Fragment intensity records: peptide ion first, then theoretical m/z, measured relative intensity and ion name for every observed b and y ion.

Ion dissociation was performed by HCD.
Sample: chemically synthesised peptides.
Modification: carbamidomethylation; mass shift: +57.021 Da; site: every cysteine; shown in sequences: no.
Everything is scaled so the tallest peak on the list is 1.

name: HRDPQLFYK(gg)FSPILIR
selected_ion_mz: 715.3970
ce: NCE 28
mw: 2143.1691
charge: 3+
mz: [175.119, 288.203, 294.167, 317.656, 374.198, 401.287, 409.194, 447.733, 529.264, 544.335, 611.424, 625.866, 634.306, 650.333, 698.456, 723.867, 747.390, 767.383, 845.524, 868.498, 894.458, 985.536, 1057.521, 1087.662, 1250.726, 1397.794]
intensity: [0.17, 0.06, 0.08, 0.12, 0.26, 0.07, 0.18, 0.30, 0.17, 0.18, 0.50, 0.25, 0.14, 0.74, 0.65, 0.41, 0.26, 0.29, 1.00, 0.13, 0.38, 0.07, 0.24, 0.28, 0.21, 0.06]
assignment: ["y1", "y2", "b2", "b5++", "b6++", "y3", "b3", "b7++", "b8++", "y8++", "y5", "y9++", "b5", "b9++", "y6", "b10++", "b6", "b11++", "y7", "y13++", "b7", "b15++", "b8", "y8", "y9", "y10"]

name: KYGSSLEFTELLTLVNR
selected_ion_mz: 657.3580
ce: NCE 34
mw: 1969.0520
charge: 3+
mz: [175.119, 289.162, 388.230, 436.219, 501.314, 507.251, 523.251, 571.772, 602.362, 636.335, 715.446, 735.380, 765.378, 828.530, 912.446, 957.573, 1013.494, 1058.620, 1142.536, 1205.689, 1255.620]
intensity: [0.13, 0.11, 0.38, 0.01, 0.34, 0.02, 0.03, 0.03, 1.00, 0.08, 0.59, 0.02, 0.22, 0.22, 0.12, 0.10, 0.07, 0.04, 0.26, 0.01, 0.09]
assignment: ["y1", "y2", "y3", "b4", "y4", "b9++", "b5", "b10++", "y5", "b6", "y6", "b13++", "b7", "y7", "b8", "y8", "b9", "y9", "b10", "y10", "b11"]

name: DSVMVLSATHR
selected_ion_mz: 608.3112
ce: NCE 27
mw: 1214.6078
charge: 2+
mz: [175.119, 203.066, 302.135, 312.178, 342.693, 392.227, 413.226, 433.175, 457.747, 484.263, 507.282, 532.244, 550.798, 571.295, 645.328, 684.379, 732.360, 783.447, 803.397, 904.444, 914.488, 1041.503]
intensity: [0.09, 0.12, 0.49, 0.04, 0.02, 0.06, 0.10, 0.37, 0.23, 0.16, 0.14, 0.20, 0.06, 0.58, 0.04, 1.00, 0.02, 0.60, 0.01, 0.01, 0.50, 0.01]
assignment: ["y1", "b2", "b3", "y2", "y6++", "y7++", "y3", "b4", "y8++", "y4", "y9++", "b5", "y10++", "y5", "b6", "y6", "b7", "y7", "b8", "b9", "y8", "b10"]

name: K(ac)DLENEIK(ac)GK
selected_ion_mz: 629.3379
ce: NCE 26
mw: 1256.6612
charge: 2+
mz: [147.113, 204.134, 286.140, 374.240, 399.224, 486.772, 487.324, 528.266, 616.366, 642.309, 730.409, 771.352, 859.452, 884.436, 972.536, 1054.542, 1087.563]
intensity: [0.08, 0.76, 1.00, 0.67, 0.55, 0.05, 0.31, 0.29, 0.18, 0.08, 0.71, 0.21, 0.73, 0.14, 1.00, 0.20, 0.50]
assignment: ["y1", "y2", "b2", "y3", "b3", "y8++", "y4", "b4", "y5", "b5", "y6", "b6", "y7", "b7", "y8", "b8", "y9"]

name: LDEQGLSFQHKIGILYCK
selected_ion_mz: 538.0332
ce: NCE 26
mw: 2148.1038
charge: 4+
mz: [147.113, 229.118, 292.149, 307.143, 358.161, 469.592, 470.207, 486.219, 497.791, 498.603, 536.297, 543.241, 555.304, 566.321, 583.291, 597.991, 630.350, 641.005, 642.323, 656.325, 668.340, 679.347, 696.375, 703.884, 747.400, 753.396, 803.942, 832.453, 866.480, 896.482, 994.575]
intensity: [0.06, 0.62, 0.04, 0.12, 0.10, 0.06, 0.17, 0.04, 0.10, 0.23, 0.10, 0.15, 0.44, 0.23, 0.19, 0.17, 0.12, 0.29, 0.08, 0.06, 0.08, 1.00, 0.04, 0.25, 0.81, 0.23, 0.12, 0.77, 0.10, 0.15, 0.04]
assignment: ["y1", "b2", "y4++", "y2", "b3", "y11+++", "y3", "b4", "y8++", "y12+++", "y13+++", "b5", "y14+++", "y9++", "y4", "y15+++", "y10++", "y16+++", "b11++", "b6", "b17+++", "y17+++", "y5", "y11++", "y12++", "y6", "y13++", "y14++", "y7", "y15++", "y8"]

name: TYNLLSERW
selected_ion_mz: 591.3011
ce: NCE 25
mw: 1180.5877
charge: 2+
mz: [205.097, 265.118, 361.198, 379.161, 459.246, 489.256, 490.241, 492.245, 540.777, 577.273, 605.329, 690.357, 803.441, 917.484, 977.505, 1080.547]
intensity: [0.06, 0.31, 0.05, 0.34, 0.04, 0.02, 0.09, 0.19, 0.03, 0.65, 0.06, 0.74, 0.30, 1.00, 0.06, 0.02]
assignment: ["y1", "b2", "y2", "b3", "y7++", "b8++", "y3", "b4", "y8++", "y4", "b5", "y5", "y6", "y7", "b8", "y8"]

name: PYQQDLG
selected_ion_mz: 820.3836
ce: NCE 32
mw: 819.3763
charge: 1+
mz: [189.123, 261.123, 304.150, 389.182, 432.209, 517.241, 560.267, 632.267, 745.352]
intensity: [0.06, 0.71, 0.04, 1.00, 0.09, 0.41, 0.08, 0.63, 0.12]
assignment: ["y2", "b2", "y3", "b3", "y4", "b4", "y5", "b5", "b6"]

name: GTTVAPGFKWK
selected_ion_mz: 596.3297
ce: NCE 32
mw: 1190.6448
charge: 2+
mz: [147.113, 159.076, 260.124, 333.192, 359.193, 381.719, 417.237, 430.237, 461.287, 466.771, 517.295, 608.355, 665.377, 762.430, 833.467, 932.535, 1033.583]
intensity: [0.05, 0.05, 0.12, 0.13, 0.10, 0.22, 0.11, 0.25, 0.08, 0.02, 0.04, 0.04, 0.08, 1.00, 0.54, 0.11, 0.06]
assignment: ["y1", "b2", "b3", "y2", "b4", "y6++", "y7++", "b9++", "y3", "y8++", "y9++", "y4", "y5", "y6", "y7", "y8", "y9"]

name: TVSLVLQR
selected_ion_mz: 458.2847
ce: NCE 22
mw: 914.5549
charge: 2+
mz: [175.119, 201.123, 288.155, 303.178, 358.227, 401.239, 416.262, 500.308, 515.330, 628.414, 715.446]
intensity: [0.02, 0.40, 0.05, 0.03, 0.03, 0.02, 0.11, 0.02, 0.15, 0.08, 1.00]
assignment: ["y1", "b2", "b3", "y2", "y6++", "b4", "y3", "b5", "y4", "y5", "y6"]

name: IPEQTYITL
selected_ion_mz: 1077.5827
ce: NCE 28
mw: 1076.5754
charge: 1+
mz: [211.144, 468.245, 569.293, 732.356, 845.440, 946.488, 964.499]
intensity: [0.05, 0.20, 0.31, 1.00, 0.63, 0.27, 0.10]
assignment: ["b2", "b4", "b5", "b6", "b7", "b8", "y8"]